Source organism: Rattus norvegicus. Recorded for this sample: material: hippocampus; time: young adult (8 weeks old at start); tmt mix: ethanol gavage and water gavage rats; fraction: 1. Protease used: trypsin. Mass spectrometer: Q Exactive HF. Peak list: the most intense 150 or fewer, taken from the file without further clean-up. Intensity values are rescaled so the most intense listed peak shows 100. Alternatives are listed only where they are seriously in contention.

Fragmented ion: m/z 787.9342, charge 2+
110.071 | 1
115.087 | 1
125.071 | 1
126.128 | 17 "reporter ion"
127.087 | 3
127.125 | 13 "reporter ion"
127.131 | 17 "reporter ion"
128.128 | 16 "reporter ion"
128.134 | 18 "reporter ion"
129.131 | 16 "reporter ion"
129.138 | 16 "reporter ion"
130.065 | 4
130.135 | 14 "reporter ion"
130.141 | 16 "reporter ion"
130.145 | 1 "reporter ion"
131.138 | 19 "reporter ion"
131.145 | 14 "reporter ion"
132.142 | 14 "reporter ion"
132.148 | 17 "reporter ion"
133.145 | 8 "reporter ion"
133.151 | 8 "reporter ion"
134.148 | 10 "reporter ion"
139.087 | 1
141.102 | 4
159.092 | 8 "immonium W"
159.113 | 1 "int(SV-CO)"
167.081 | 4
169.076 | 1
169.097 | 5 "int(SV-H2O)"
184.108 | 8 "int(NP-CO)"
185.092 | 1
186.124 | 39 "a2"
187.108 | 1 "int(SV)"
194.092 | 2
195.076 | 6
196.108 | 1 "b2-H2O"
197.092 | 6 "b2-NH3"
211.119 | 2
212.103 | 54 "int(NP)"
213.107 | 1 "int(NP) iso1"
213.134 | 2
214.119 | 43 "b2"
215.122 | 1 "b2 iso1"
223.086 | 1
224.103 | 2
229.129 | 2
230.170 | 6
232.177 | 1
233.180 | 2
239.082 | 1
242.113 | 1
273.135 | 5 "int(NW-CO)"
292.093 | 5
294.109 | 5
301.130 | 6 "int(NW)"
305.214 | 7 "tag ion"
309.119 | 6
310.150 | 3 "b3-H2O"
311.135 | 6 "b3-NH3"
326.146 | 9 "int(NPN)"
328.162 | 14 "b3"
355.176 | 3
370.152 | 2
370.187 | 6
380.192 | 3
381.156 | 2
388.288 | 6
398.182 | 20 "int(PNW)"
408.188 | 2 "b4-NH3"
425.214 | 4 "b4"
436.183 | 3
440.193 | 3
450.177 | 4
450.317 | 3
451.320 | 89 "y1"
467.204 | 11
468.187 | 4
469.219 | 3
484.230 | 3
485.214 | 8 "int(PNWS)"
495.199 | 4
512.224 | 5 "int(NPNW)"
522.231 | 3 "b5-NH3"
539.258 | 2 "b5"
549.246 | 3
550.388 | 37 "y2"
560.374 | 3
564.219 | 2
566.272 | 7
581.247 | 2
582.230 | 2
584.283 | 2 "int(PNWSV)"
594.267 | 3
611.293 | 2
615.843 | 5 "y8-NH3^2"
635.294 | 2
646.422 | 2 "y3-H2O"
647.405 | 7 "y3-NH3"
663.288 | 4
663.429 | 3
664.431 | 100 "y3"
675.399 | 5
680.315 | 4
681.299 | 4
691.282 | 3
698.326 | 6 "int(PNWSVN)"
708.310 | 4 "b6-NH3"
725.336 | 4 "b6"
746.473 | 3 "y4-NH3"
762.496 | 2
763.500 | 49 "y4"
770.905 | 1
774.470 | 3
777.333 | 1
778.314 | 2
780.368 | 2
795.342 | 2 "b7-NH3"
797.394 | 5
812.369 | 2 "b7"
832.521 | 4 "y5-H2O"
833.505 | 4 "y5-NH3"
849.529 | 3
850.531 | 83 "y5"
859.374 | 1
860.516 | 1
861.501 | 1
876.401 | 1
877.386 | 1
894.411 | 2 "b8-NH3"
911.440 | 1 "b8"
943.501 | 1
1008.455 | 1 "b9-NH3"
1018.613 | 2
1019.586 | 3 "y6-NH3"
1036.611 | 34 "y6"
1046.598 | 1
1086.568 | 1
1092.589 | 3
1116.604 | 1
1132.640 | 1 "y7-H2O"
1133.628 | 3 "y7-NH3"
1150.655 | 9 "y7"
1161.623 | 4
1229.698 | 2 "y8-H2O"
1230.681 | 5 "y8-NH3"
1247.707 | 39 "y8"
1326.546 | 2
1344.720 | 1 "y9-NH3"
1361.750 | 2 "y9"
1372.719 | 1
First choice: NVNPNWSVNVK(+304.21)
Chance of being right: 0.99
Other contenders: nothing close
PTMs: a TMTpro tag on K11 | Mass error: +0.1 ppm | Share of listed intensity explained: 82% | Cleavages seen: 9 of 10 | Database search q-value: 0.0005 | Neutral mass: 1573.854 Da | Order taken from the database: N1-V2